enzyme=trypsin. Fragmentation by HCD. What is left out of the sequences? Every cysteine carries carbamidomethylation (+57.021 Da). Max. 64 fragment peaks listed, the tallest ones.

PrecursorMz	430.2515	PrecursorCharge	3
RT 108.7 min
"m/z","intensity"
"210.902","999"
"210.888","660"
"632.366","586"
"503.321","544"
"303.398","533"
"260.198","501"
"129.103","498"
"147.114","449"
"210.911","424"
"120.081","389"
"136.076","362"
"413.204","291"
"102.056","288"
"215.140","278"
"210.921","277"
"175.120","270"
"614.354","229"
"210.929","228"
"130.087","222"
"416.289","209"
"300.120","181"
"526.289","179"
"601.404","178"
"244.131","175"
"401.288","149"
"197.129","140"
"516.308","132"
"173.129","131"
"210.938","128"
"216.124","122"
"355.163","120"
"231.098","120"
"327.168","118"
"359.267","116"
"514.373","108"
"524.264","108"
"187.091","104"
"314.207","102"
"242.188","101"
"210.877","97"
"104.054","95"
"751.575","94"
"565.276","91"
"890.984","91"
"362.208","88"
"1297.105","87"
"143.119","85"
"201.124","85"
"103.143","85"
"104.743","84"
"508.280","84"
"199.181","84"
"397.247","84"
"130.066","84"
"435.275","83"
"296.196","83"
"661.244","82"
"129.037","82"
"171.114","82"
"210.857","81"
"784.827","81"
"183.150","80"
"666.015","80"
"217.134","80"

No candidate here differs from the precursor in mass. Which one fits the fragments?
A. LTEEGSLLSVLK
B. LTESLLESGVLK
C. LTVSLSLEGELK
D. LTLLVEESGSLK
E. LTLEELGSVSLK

Answer: B
The matched b and y ions number 4 for A, 7 for B, 4 for C, 3 for D and 3 for E.

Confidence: 99%
Annotation:
147.11,y1
260.20,y2
359.27,y3
416.29,y4
503.32,y5
632.37,y6
215.14,b2
129.10,y1-H2O
130.09,y1-NH3
242.19,y2-H2O
614.35,y6-H2O
197.13,b2-H2O
413.20,b4-H2O
526.29,b5-H2O
244.13,internal-SGV
296.20,internal-SLL-H2O
314.21,internal-SLL
102.06,E immonium